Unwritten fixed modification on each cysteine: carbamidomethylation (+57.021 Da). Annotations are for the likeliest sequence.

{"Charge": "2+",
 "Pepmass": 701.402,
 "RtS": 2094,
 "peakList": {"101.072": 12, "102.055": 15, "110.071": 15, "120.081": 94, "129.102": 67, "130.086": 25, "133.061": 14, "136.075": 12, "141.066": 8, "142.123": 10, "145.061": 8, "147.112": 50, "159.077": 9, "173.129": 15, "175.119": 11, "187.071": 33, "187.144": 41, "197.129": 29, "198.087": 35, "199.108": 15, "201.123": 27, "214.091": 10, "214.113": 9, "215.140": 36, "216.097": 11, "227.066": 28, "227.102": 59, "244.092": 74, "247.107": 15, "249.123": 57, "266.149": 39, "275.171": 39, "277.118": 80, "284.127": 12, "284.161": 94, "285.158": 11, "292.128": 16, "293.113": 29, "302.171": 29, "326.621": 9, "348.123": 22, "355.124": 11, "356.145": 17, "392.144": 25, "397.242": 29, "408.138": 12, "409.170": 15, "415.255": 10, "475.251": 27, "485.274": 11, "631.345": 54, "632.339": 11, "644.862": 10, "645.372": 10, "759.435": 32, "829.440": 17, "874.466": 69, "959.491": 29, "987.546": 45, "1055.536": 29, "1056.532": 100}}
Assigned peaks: 102.055: imm. E, 129.102: y1-H2O, 130.086: y1-NH3, 147.112: y1, 187.144: a2, 197.129: b2-H2O, 201.123: y2-NH3, 215.140: b2, 275.171: y3, 284.161: b3-H2O, 302.171: b3, 397.242: b4-H2O, 415.255: b4, 475.251: y5, 485.274: y10-H2O 2+, 631.345: y7, 644.862: y13 2+, 759.435: y8, 874.466: y9, 987.546: y10
Proposed sequence: ITSLIDKGVAEGAK (0.99)
Molecular formula: C61H108N16O21
Calculated mass: 1400.7875 Da
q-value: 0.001
Precursor neutral mass: 1400.789 Da
Residues the ladder does not order: G8-V9, A10-E11, G12-A13

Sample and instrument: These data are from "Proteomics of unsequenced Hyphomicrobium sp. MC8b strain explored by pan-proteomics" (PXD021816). The biological source of the sample is Hyphomicrobium sp. MC8b. Sample details: strain: MC8b; material: cells; medium: mineral minimal medium; time: exponential phase; genome: PRJEB40967. Peptides were generated by digestion with trypsin. Instrument used: Q Exactive HF.